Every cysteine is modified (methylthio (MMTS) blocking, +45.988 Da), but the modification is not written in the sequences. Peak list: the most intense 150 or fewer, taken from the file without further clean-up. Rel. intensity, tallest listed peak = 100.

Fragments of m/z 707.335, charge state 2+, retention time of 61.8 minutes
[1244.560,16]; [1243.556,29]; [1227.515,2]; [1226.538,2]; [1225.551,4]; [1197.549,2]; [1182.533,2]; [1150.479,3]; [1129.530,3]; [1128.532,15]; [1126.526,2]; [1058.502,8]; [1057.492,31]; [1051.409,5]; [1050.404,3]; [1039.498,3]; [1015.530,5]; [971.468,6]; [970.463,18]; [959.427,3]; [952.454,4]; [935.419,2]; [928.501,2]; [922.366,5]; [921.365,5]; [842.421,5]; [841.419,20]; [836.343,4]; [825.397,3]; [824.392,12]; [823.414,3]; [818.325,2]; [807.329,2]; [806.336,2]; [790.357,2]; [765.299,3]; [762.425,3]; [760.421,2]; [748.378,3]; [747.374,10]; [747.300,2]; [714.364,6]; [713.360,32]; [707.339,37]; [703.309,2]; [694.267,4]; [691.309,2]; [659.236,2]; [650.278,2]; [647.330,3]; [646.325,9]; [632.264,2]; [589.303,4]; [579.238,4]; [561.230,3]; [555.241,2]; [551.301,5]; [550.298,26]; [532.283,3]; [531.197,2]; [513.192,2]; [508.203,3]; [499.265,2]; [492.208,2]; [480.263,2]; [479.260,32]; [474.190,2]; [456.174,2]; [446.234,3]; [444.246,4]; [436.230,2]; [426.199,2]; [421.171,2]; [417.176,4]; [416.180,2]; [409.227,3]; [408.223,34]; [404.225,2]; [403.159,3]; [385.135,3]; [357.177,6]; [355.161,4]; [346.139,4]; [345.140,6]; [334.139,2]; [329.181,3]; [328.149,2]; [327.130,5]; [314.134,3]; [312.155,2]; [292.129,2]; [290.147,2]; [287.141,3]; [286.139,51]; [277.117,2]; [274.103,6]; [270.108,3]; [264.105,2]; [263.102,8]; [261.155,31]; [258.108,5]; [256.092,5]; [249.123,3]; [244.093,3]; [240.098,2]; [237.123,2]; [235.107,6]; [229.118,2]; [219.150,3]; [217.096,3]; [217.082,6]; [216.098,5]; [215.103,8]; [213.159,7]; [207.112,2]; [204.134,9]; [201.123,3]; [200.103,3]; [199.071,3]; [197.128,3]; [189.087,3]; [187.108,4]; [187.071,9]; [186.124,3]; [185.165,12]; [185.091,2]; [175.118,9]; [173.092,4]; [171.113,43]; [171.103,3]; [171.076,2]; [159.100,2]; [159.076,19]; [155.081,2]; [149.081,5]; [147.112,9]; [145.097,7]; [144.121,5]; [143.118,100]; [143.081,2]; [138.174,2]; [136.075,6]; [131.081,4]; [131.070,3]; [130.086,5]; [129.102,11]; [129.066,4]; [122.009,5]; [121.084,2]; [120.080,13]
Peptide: AVDASEQYAAFGGK (firm, 99%)
Monoisotopic mass: 1412.6572 Da
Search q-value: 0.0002
Source protein: WD repeat-containing protein 74 (AXG93_1842s1160, A0A176WGD3)
Organism: Marchantia polymorpha
Measured neutral mass: 1412.655 Da
Fragment ions:
147.112,y1 +K
204.134,y2 +G
261.155,y3 +G
408.223,y4 +F
479.260,y5 +A
550.298,y6 +A
713.360,y7 +Y
841.419,y8 +Q
970.463,y9 +E
1057.492,y10 +S
1128.532,y11 +A
1243.556,y12 +D
171.113,b2 +AV
286.139,b3 +D
357.177,b4 +A
129.102,y1-H2O
130.086,y1-NH3
186.124,y2-H2O
187.108,y2-NH3
824.392,y8-NH3
952.454,y9-H2O
1225.551,y12-H2O
1226.538,y12-NH3
426.199,b5-H2O
555.241,b6-H2O
143.118,a2
329.181,a4
707.339,precursor^2
131.081,int AS-CO
143.081,int AA
159.076,int AS
187.071,int DA
189.087,int SE-CO
199.071,int SE-H2O
207.112,int YA-CO
215.103,int VD
217.082,int SE
235.107,int YA
240.098,int EQ-H2O
256.092,int DAS-H2O
258.108,int EQ
274.103,int DAS
290.147,int AAF
292.129,int QY
327.130,int SEQ-H2O
345.140,int SEQ
403.159,int EQY-H2O
416.180,int ASEQ
421.171,int EQY
492.208,int EQYA
508.203,int SEQY
120.080,immonium F
136.075,immonium Y
121.084,immonium F+i
144.121,a2+i
287.141,b3+i
409.227,y4+i
480.263,y5+i
551.301,y6+i
714.364,y7+i
825.397,y8-NH3+i
842.421,y8+i
971.468,y9+i
1058.502,y10+i
1129.530,y11+i
1244.560,y12+i

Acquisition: In terms of species, the sample is from Marchantia polymorpha. The digesting enzyme was trypsin. Instrument and fragmentation method: Orbitrap Exploris 480, HCD.